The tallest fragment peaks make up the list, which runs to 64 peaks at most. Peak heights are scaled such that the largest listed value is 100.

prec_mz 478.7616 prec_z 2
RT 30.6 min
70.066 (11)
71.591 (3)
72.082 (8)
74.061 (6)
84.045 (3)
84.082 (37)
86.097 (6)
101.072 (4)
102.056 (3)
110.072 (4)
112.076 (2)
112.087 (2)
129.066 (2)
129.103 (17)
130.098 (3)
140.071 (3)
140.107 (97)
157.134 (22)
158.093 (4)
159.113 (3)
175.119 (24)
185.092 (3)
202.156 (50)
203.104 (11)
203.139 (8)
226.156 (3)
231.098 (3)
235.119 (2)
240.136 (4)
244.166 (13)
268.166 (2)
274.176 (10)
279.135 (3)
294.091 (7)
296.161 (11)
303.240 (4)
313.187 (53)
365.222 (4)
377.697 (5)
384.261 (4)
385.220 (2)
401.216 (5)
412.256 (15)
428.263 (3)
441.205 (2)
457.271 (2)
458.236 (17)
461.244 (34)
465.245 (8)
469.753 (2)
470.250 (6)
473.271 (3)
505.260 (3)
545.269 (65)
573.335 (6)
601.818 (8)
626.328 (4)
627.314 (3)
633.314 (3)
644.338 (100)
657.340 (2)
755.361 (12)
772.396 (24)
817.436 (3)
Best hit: K[Propionyl]QVSGPER
Assignment confidence: fairly confident, 90%
Mods: propionylation on K1
Molecular formula: C40H69N13O14
Intensity explained: 50%
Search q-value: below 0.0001
Species: Homo sapiens
Order not fixed by the main ion series: P6-E7
Identified fragments:
70.066 (11) <imm. P>
71.591 (3) <unassigned>
72.082 (8) <imm. V>
74.061 (6) <unassigned>
84.045 (3) <imm. E-18>
84.082 (37) <unassigned>
86.097 (6) <unassigned>
101.072 (4) <imm. Q>
102.056 (3) <imm. E>
110.072 (4) <unassigned>
112.076 (2) <unassigned>
112.087 (2) <imm. R-17>
129.066 (2) <unassigned>
129.103 (17) <unassigned>
130.098 (3) <unassigned>
140.071 (3) <unassigned>
140.107 (97) <unassigned>
157.134 (22) <a1>
158.093 (4) <y1-17>
159.113 (3) <unassigned>
175.119 (24) <y1>
185.092 (3) <unassigned>
202.156 (50) <unassigned>
203.104 (11) <unassigned>
203.139 (8) <unassigned>
226.156 (3) <unassigned>
231.098 (3) <unassigned>
235.119 (2) <unassigned>
240.136 (4) <unassigned>
244.166 (13) <unassigned>
268.166 (2) <unassigned>
274.176 (10) <unassigned>
279.135 (3) <unassigned>
294.091 (7) <unassigned>
296.161 (11) <b2-17>
303.240 (4) <unassigned>
313.187 (53) <b2>
365.222 (4) <unassigned>
377.697 (5) <y7-18^2>
384.261 (4) <a3>
385.220 (2) <unassigned>
401.216 (5) <y3>
412.256 (15) <b3>
428.263 (3) <unassigned>
441.205 (2) <y4-17>
457.271 (2) <unassigned>
458.236 (17) <y4>
461.244 (34) <unassigned>
465.245 (8) <unassigned>
469.753 (2) <p-18^2>
470.250 (6) <p-17^2>
473.271 (3) <unassigned>
505.260 (3) <unassigned>
545.269 (65) <y5>
573.335 (6) <unassigned>
601.818 (8) <unassigned>
626.328 (4) <y6-18>
627.314 (3) <y6-17>
633.314 (3) <unassigned>
644.338 (100) <y6>
657.340 (2) <unassigned>
755.361 (12) <unassigned>
772.396 (24) <y7>
817.436 (3) <unassigned>

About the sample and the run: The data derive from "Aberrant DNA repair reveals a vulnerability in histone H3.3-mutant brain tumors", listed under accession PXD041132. This one is from Homo sapiens. The sample: strain: U2OS; material: cells (histone gel bands from total extract). The protein sample was treated with trypsin for digestion. Spectra from Q Exactive HF, fragmentation method HCD.